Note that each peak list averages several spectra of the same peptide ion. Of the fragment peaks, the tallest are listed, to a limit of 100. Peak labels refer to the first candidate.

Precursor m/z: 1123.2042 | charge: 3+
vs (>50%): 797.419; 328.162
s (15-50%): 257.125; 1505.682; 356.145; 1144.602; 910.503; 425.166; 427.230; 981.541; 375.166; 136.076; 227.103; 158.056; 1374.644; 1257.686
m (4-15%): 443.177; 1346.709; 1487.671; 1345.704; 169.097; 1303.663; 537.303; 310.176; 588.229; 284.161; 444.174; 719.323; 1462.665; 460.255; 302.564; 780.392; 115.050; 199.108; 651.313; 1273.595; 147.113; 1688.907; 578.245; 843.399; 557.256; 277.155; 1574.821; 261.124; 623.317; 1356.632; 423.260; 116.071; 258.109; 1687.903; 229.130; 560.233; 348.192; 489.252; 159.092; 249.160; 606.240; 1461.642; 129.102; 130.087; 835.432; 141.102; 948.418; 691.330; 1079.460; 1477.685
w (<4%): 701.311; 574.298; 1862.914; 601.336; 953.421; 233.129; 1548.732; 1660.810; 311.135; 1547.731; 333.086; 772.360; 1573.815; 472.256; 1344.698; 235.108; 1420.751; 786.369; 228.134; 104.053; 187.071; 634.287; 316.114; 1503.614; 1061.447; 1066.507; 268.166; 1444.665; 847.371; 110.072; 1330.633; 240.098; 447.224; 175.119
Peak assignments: y1 +K 147.11, y2 +Y 310.18, y3 +L 423.26, y4 +N 537.30, y6 +PY 797.42, y7 +L 910.50, y8 +A 981.54, y9 +Y 1144.60, y10 +L 1257.69, y11 +Y 1420.75, y15 1862.91, b1 +(carb)-N 158.06, b2 +V 257.13, b3 +A 328.16, b4 +V 427.23, b5 +F 574.30, b11 1273.60, b12 +T 1374.64, b13 +M 1505.68, y1-18 129.10, y1-17 130.09, y6-17 780.39, y24-17^2 1462.67, y26-17^2 1547.73, b2-17 240.10, b3-17 311.14, b7-18 772.36, b8-18 843.40, b12-18 1356.63, b13-18 1487.67, a2 229.13, a13 1477.69, internal PE-28 199.11, internal PE 227.10, internal NL 228.13, internal PY-28 233.13, internal YA 235.11, internal YL-28 249.16, internal PY 261.12, internal YL 277.16, internal LYA 348.19, internal PEE 356.15, internal PYN 375.17, internal PEES 443.18, internal PEESY 606.24, internal PYNLY 651.31, internal PEESYL 719.32, imm(M) 104.05, imm(H) 110.07, imm(Y) 136.08, internal PEES iso1 444.17
Candidates, best first:
  (carb)-NVAVFDTAFHQTMPEESYLYALPYNLYK [0.99]
Modifications: carbamylation on the N-terminus; Formula: C157H223N35O46S; Bond coverage: 18 of 27

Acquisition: Source organism: Escherichia coli. Fragmentation | HCD.